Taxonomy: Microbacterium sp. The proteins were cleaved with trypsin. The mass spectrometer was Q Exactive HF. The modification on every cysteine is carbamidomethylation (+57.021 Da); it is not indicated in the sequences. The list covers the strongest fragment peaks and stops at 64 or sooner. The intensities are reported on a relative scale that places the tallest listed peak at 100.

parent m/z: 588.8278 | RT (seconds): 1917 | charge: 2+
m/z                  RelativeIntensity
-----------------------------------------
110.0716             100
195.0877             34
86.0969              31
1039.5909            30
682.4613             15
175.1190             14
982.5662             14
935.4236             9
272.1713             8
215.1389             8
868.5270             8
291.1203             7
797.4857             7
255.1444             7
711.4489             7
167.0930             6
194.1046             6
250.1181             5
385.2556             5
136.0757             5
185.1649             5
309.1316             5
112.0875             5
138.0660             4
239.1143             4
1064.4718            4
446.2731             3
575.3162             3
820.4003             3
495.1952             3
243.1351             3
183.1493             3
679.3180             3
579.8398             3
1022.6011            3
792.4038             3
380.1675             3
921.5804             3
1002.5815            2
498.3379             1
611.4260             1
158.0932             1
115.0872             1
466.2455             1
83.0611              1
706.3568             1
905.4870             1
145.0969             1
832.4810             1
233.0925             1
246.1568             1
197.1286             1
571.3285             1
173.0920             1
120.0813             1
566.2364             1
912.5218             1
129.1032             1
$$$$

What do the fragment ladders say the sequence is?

Taking the precursor at m/z 588.8278 with its charge of 2+, we get a neutral mass of 1175.641 Da.

Reading from the C-terminal end, the y series starts at water plus a proton (19.018):
y1 175.1190: +156.1012 = R
y2 272.1713: +97.0523 = P
y3 385.2556: +113.0843 = L/I
y4 498.3379: +113.0823 = L/I
y5 611.4260: +113.0881 = L/I
y6 682.4613: +71.0353 = A
y7 797.4857: +115.0244 = D
y8 868.5270: +71.0413 = A
y9 982.5662: +114.0392 = N
y10 1039.5909: +57.0247 = G
Last y ion to whole peptide (MH+): 137.06 = H

b series, read from the N-terminus, beginning at a proton (1.007):
b2 195.0877: +194.0804 = a gap that fits G + H (order open)
b3 309.1316: +114.0439 = N
b4 380.1675: +71.0359 = A
b5 495.1952: +115.0277 = D
b6 566.2364: +71.0412 = A
b7 679.3180: +113.0816 = L/I
b8 792.4038: +113.0858 = L/I
b9 905.4870: +113.0832 = L/I
From the final b ion to the full peptide (MH+, water subtracted): 253.15 = a gap that fits P + R (order open)

It matches HGNADALILPR, which is 1175.641 Da by calculation. The steps do not tell L from I, so the letters chosen there are not shown by the ladders.

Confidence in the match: high, 99%
Interpreted peaks: immonium H = 110.0716; b2 = 195.0877; immonium L/I = 86.0969; y10 = 1039.5909; y6 = 682.4613; y1 = 175.1190; y9 = 982.5662; y2 = 272.1713; y8 = 868.5270; b3-18 = 291.1203; y7 = 797.4857; y2-17 = 255.1444; a2 = 167.0930; y3 = 385.2556; b3 = 309.1316; immonium R-17 = 112.0875; b5 = 495.1952; b7 = 679.3180; b8 = 792.4038; b4 = 380.1675; y4 = 498.3379; y5 = 611.4260; y1-17 = 158.0932; b9 = 905.4870; b6 = 566.2364
Further peaks fit a co-eluting peptide: IEDNMESIAR, charge 2, m/z 589.28; its peaks: b2 = 243.1351; y2 = 246.1568; y4 = 446.2731; y5 = 575.3162; y6 = 706.3568; y7 = 820.4003; y8 = 935.4236; y9 = 1064.4718